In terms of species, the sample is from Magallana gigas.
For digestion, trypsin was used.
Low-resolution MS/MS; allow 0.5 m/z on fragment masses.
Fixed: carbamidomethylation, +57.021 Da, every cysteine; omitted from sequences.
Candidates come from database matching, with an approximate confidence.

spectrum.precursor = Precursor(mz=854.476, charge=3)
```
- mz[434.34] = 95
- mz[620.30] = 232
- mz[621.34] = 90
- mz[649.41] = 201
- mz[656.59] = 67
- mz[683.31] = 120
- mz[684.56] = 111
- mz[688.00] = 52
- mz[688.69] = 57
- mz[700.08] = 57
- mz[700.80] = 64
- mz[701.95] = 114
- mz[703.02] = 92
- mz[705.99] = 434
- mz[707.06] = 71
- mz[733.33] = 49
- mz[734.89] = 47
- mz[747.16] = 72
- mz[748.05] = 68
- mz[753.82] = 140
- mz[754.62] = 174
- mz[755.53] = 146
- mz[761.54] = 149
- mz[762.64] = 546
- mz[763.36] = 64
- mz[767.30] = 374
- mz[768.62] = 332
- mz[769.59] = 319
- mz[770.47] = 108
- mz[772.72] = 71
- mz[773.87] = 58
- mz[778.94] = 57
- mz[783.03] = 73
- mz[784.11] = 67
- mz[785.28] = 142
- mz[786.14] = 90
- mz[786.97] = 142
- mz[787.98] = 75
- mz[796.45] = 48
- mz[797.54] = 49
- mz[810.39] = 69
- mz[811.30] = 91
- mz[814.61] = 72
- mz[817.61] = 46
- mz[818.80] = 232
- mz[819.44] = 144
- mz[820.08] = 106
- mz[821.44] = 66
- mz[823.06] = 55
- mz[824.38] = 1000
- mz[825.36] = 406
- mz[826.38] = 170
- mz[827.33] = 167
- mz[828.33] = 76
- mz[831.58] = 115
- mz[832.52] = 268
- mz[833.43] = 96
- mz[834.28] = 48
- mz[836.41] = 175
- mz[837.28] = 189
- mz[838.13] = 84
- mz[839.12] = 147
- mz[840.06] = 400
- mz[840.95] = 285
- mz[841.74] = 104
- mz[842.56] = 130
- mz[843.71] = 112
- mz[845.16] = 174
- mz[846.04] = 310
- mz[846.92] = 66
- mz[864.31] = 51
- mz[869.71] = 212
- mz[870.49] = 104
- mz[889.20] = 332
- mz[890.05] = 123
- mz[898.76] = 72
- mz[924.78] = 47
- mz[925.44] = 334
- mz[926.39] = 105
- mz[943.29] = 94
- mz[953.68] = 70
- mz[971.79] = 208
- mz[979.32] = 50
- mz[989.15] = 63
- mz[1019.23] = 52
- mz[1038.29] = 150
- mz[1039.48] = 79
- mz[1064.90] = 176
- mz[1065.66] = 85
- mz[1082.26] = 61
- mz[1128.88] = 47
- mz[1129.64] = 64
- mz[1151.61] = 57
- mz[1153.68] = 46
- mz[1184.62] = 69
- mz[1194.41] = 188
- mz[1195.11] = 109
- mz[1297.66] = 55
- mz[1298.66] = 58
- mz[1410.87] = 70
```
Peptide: VLWWSIAQTVILLITGFWQMR
Est. probability: 99%
Competing matches: none found
Theoretical neutral mass: 2560.4028 Da
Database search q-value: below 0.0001
Ions assigned:
y(6)	824.38
b(13)++	762.64
b(12)++	705.99
y(6) isotope	825.36
y(5)	767.30
y(7)	925.44
y(15)++	889.20
y(4)	620.30
b(15)++	869.71
b(17)++	971.79
b(11)++	649.41
b(20)++	1194.41
b(18)++	1064.90
y(8)	1038.29
b(14)++	819.44
b(6)	785.28
y(7) isotope	926.39
y(3)	434.34
y(4) isotope	621.34
b(6) isotope	786.14
y(8) isotope	1039.48
b(12)	1410.87
b(10)	1184.62
y(17)++	989.15
y(18)++	1082.26
y(9)	1151.61
b(11)	1297.66